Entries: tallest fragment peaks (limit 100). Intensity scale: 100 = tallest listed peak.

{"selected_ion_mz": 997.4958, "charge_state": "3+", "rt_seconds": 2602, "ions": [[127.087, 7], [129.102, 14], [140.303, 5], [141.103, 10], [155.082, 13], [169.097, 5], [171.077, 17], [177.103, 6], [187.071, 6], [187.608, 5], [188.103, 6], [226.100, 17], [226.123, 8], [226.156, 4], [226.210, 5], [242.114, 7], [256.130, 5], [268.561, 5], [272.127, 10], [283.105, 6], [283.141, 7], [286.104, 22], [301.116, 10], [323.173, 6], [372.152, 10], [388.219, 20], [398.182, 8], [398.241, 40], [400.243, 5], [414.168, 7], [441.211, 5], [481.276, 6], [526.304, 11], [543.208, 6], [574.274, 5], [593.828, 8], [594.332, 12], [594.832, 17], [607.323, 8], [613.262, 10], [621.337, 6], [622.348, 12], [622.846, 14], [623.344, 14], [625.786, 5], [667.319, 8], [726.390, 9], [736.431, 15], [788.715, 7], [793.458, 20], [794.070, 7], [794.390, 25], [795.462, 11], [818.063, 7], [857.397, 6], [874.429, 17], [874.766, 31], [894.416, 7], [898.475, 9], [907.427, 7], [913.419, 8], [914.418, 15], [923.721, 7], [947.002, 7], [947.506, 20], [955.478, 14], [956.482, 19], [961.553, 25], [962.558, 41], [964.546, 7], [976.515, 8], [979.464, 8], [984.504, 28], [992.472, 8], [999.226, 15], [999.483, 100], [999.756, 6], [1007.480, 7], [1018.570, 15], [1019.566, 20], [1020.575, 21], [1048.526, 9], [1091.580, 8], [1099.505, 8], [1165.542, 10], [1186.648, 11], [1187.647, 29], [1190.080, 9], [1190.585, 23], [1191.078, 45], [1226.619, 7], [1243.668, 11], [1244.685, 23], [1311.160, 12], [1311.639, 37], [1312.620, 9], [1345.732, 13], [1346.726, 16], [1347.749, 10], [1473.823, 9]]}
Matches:
1) GEP(ox)GDAGAKGDAGPPGPAGATGPAGPAGPIGAPGPK (doubtful)
2) GEPGDAGAKGDAGPP(ox)GPAGATGPAGPAGPIGAPGPK (doubtful)
Precursor neutral mass: 2989.466 Da
Fragment ions for the leading candidate: 398.241 [y4], 526.304 [y6 +GA], 736.431 [y8 +PI], 793.458 [y9 +G], 961.553 [y11 +PA], 481.276 [y11++], 1018.570 [y12 +G], 1186.648 [y14 +PA], 593.828 [y14++], 1243.668 [y15 +G], 622.348 [y15++], 187.071 [b2 +GE], 543.208 [b6], 1099.505 [b27++], 129.102 [y1-H2O], 226.156 [y2-H2O], 272.127 [a3], 622.846 [y15++ iso1], 623.344 [y15++ iso2]

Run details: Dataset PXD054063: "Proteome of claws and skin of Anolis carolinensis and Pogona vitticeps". Species listed for the study: Anolis carolinensis and Pogona vitticeps. Recorded for this sample: material: back skin. Digestion: trypsin. Spectra from Orbitrap Exploris 480, fragmentation method HCD.